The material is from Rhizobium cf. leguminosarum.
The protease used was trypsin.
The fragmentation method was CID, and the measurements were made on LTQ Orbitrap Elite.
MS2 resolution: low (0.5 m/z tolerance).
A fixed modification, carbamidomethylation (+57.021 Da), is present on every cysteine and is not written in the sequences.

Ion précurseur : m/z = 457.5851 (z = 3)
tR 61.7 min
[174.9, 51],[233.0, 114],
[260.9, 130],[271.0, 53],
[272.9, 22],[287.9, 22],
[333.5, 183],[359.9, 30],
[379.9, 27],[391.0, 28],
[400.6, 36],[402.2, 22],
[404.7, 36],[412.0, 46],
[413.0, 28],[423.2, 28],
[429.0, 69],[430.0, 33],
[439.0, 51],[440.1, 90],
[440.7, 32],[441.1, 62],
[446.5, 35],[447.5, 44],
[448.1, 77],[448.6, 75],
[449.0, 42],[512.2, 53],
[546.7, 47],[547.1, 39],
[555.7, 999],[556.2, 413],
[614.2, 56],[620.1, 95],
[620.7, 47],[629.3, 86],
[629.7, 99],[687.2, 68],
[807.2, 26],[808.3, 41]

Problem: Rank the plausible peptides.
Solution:
- IFSIEDIHQIR, 99%

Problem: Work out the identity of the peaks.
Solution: {"y(9)(2+)": 555.7, "y(5)(2+)": 333.5, "a(2)": 233.0, "y(10)(2+)": 629.7}

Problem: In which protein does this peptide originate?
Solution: Plasmid partitioning protein RepA (A4U53_34950, A0A179BAW2, Rhizobium leguminosarum), residues 86 to 96; it is shared, with other genes numbering 4.

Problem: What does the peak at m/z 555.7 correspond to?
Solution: The peak at m/z 555.7 is the ion y(9)(2+), which here means the last 9 residues (SIEDIHQIR), charge 2+.

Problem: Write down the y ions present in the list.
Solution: y5, y9 and y10.